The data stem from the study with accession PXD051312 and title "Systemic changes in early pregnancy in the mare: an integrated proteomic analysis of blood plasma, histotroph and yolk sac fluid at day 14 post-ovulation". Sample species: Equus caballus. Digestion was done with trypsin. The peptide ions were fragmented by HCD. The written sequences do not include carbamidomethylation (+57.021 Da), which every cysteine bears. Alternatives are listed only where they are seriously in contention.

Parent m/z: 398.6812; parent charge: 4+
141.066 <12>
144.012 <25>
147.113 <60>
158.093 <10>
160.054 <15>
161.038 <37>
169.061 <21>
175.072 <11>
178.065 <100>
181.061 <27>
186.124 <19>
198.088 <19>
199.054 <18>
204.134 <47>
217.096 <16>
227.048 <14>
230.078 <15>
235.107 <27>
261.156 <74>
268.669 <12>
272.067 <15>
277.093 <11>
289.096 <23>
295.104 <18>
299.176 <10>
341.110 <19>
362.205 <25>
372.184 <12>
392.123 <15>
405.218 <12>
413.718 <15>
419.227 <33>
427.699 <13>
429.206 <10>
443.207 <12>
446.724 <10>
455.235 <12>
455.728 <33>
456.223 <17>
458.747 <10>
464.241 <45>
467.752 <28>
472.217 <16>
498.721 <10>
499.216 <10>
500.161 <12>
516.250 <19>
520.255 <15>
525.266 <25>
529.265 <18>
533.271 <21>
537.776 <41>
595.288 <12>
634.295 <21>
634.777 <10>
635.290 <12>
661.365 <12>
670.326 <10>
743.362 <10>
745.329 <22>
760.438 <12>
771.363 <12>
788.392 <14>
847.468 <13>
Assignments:
  147.113 y(1) +K
  204.134 y(2) +G
  261.156 y(3) +G
  362.205 y(4) +T
  419.227 y(5) +G
  533.271 y(6) +N
  670.326 y(7) +H
  413.718 y(8)++ +R
  464.241 y(9)++ +T
  537.776 y(10)++ +F
  595.288 y(11)++ +D
  289.096 b(2) +CQ
  186.124 y(2)-H2O
  455.235 y(9)-H2O++
  455.728 y(9)-NH3++
  529.265 y(10)-NH3++
  272.067 b(2)-NH3
  500.161 b(5)-H2O
  230.078 int(GGD)
  520.255 int(DFTR)
Likeliest peptide: CQGGDFTRHNGTGGK
Probability: 0.99
PTMs: only the fixed ones; Mass error: -0.0 ppm; Intensity explained: 41%; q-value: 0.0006; Protein's organism: Equus caballus; Neutral mass: 1590.696 Da; Residues whose order the peaks leave open: C1-Q2